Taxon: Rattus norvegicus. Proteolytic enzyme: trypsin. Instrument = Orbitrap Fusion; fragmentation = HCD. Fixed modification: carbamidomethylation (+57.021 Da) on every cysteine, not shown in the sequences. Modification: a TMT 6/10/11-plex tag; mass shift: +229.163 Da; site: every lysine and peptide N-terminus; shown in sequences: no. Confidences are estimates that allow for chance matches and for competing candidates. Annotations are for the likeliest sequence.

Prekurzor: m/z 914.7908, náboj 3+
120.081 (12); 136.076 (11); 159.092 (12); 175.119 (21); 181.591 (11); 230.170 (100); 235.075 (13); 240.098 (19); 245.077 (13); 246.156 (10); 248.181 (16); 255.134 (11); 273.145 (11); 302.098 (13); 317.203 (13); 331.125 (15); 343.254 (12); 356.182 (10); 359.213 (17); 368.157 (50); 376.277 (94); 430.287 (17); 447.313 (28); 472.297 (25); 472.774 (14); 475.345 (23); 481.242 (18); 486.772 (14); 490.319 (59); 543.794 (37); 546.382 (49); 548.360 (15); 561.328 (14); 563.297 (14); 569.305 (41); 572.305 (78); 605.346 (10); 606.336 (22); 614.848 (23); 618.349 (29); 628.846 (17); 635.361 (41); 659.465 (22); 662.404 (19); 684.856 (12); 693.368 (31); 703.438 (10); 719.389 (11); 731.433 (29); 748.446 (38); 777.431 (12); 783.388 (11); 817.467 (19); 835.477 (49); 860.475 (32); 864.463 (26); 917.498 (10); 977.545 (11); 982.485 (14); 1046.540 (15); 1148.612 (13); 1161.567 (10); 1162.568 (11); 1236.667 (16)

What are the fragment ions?
m/z 230.170: intact tag
m/z 302.098: GED internal
m/z 317.203: b1
m/z 331.125: DNT internal
m/z 376.277: y1
m/z 430.287: b2
m/z 447.313: y2
m/z 548.360: y3
m/z 561.328: b3
m/z 618.349: b4
m/z 662.404: y4
m/z 703.438: a5
m/z 731.433: b5
m/z 777.431: y5
m/z 860.475: b6
m/z 864.463: y6
m/z 917.498: b7
m/z 977.545: y7
m/z 1046.540: b8
m/z 1161.567: b9
m/z 1162.568: b9 iso1

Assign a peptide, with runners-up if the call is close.
SIMGLEGEDEGAISM[+15.9949]LSDNTAK
Reliability: 0.99

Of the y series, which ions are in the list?
y1, y2, y3, y4, y5, y6 and y7.